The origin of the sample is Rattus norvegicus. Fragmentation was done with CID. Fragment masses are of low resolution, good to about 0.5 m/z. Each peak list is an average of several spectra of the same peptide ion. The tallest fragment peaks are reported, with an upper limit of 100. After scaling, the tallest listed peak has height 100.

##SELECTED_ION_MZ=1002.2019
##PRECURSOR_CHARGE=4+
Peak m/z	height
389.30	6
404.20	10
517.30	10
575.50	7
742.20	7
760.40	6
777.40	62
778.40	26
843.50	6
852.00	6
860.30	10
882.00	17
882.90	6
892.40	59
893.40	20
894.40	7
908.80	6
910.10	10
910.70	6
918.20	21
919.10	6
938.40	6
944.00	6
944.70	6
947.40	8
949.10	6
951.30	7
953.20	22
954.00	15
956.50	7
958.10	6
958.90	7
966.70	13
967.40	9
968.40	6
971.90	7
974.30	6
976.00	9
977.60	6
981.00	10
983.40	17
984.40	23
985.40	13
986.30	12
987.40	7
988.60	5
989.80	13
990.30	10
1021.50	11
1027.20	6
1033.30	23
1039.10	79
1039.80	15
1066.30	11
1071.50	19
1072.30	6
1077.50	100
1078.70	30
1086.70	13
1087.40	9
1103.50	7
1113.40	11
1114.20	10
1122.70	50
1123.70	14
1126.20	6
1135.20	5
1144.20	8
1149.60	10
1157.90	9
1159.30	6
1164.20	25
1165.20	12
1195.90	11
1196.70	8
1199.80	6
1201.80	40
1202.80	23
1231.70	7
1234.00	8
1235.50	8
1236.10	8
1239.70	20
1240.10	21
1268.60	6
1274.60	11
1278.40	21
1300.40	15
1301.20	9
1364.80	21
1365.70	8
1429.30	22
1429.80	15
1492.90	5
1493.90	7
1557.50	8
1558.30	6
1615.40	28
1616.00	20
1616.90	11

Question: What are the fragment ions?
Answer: y6²⁺ (389.30); y3 (404.20); y4 (517.30); y6 (777.40); b8-NH3 or b16²⁺ (860.30); y14²⁺ or y22³⁺ (882.00); y7 (892.40); y7 isotope (893.40); b17²⁺ (918.20); y15²⁺ (938.40); b26³⁺ (953.20); b18²⁺ (966.70); y8 (1021.50); b28³⁺ (1039.10); b20²⁺ (1066.30); y18²⁺ (1086.70); b21²⁺ (1122.70); y19²⁺ (1144.20); y9 (1149.60); b31³⁺ or y30³⁺ (1164.20); b32³⁺ (1201.80); b23²⁺ (1235.50); b33³⁺ (1239.70); y33³⁺ (1274.60); y10 (1278.40); b24²⁺ (1300.40); b25²⁺ (1364.80); b26²⁺ (1429.30); b29²⁺ (1615.40)

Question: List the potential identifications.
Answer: GQENSDFVRGDGTDLQDPAKIPEEEEQEDPYLNDR
P(correct): 99%
Alternatives: nothing close

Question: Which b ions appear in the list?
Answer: b17, b18, b20, b21, b23, b24, b25, b26, b28, b29, b32 and b33.

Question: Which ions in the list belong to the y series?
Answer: y3, y4, y6, y7, y8, y9, y10, y15, y18, y19 and y33.

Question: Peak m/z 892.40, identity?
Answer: m/z 892.40 is assigned as y7, that is, the last 7 residues (DPYLNDR), charge 1+.